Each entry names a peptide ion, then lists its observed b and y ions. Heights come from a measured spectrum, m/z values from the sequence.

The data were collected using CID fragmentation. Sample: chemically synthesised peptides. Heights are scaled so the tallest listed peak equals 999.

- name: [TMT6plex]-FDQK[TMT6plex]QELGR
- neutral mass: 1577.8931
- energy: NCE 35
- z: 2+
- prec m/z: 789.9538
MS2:
232.1404 -- 20 [y2]
345.2245 -- 170 [y3]
377.2386 -- 120 [b1]
474.2671 -- 50 [y4]
492.2656 -- 729 [b2]
544.3247 -- 999 [y7++]
553.3240 -- 50 [b5++]
602.3256 -- 190 [y5]
617.8452 -- 160 [b6++]
620.3242 -- 70 [b3]
674.3873 -- 140 [b7++]
702.8980 -- 250 [b8++]
959.5836 -- 40 [y6]
977.5820 -- 60 [b4]
1087.6421 -- 509 [y7]
1105.6406 -- 60 [b5]
1202.6691 -- 90 [y8]
1234.6832 -- 260 [b6]
1347.7672 -- 40 [b7]
1404.7887 -- 130 [b8]

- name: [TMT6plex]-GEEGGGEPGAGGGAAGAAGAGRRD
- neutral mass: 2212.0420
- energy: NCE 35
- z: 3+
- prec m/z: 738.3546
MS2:
287.1917 -- 10 [b1]
416.2343 -- 60 [b2]
451.2336 -- 20 [y10++]
486.7521 -- 20 [y11++]
515.2629 -- 10 [y12++]
543.7736 -- 20 [y13++]
545.2769 -- 70 [b3]
572.2843 -- 30 [y14++]
602.2983 -- 30 [b4]
607.8029 -- 30 [y15++]
636.3136 -- 10 [y16++]
659.3198 -- 70 [b5]
684.8400 -- 999 [y17++]
702.3641 -- 20 [y7]
716.3412 -- 90 [b6]
777.8720 -- 30 [y19++]
806.3828 -- 10 [y20++]
834.8935 -- 170 [y21++]
845.3839 -- 619 [b7]
899.4148 -- 90 [y22++]
962.4590 -- 30 [b22++]
963.9361 -- 30 [y23++]
972.4969 -- 30 [y11]
999.4581 -- 20 [b9]
1029.5184 -- 210 [y12]
1070.4952 -- 40 [b10]
1127.5166 -- 30 [b11]

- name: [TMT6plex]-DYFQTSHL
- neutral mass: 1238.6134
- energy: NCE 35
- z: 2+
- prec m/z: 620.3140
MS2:
269.1608 -- 317 [y2]
345.1971 -- 118 [b1]
356.1928 -- 118 [y3]
457.2405 -- 106 [y4]
508.2605 -- 94 [b2]
554.7667 -- 940 [b7++]
585.2991 -- 35 [y5]
655.3289 -- 188 [b3]
732.3675 -- 24 [y6]
783.3875 -- 364 [b4]
884.4351 -- 470 [b5]
895.4308 -- 71 [y7]
971.4672 -- 999 [b6]

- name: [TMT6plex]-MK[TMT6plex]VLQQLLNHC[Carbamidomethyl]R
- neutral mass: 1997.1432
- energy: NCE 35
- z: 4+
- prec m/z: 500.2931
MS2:
175.1190 -- 10 [y1]
236.6079 -- 20 [y3++]
293.6294 -- 30 [y4++]
335.1496 -- 60 [y2]
350.1714 -- 50 [y5++]
359.7379 -- 60 [b2++]
406.7134 -- 30 [y6++]
409.2721 -- 220 [b3++]
465.8142 -- 410 [b4++]
470.7427 -- 20 [y7++]
472.2085 -- 160 [y3]
529.8434 -- 480 [b5++]
546.6539 -- 20 [y11+++]
555.3409 -- 40 [b10+++]
586.2515 -- 400 [y4]
593.8727 -- 999 [b6++]
608.6844 -- 40 [b11+++]
650.4148 -- 480 [b7++]
699.3355 -- 270 [y5]
706.9568 -- 100 [b8++]
763.9783 -- 70 [b9++]
812.4196 -- 50 [y6]
940.4781 -- 10 [y7]